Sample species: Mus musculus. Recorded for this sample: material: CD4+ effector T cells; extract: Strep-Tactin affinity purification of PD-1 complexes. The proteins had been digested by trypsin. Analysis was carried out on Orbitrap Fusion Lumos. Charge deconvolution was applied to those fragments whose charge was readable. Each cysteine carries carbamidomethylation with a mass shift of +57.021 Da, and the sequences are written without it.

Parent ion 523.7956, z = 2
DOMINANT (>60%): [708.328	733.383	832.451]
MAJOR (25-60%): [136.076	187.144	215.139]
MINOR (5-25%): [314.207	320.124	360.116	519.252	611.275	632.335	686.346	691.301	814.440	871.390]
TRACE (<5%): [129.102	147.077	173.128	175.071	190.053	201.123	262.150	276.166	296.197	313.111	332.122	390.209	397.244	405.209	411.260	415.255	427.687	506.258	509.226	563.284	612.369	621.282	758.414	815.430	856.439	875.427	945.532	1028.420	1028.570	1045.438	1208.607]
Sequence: TLVTLEQSR
Conf.: confident
Other candidates: n/a
Error: -0.1 ppm
Bond coverage: 7 of 8
From protein: Unconventional myosin-Ig (Myo1g, Q5SUA5)
Position in protein: 704-712
Neutral mass: 1045.577 Da
Order not shown by the fragments: S8-R9
Marked peaks: 262.150 = y2 | 390.209 = y3 | 519.252 = y4 | 632.335 = y5 | 733.383 = y6 | 832.451 = y7 | 945.532 = y8 | 215.139 = b2 | 314.207 = b3 | 415.255 = b4 | 814.440 = y7-H2O | 815.430 = y7-NH3 | 296.197 = b3-H2O | 397.244 = b4-H2O | 187.144 = a2 | 173.128 = internal-VT-CO | 201.123 = internal-VT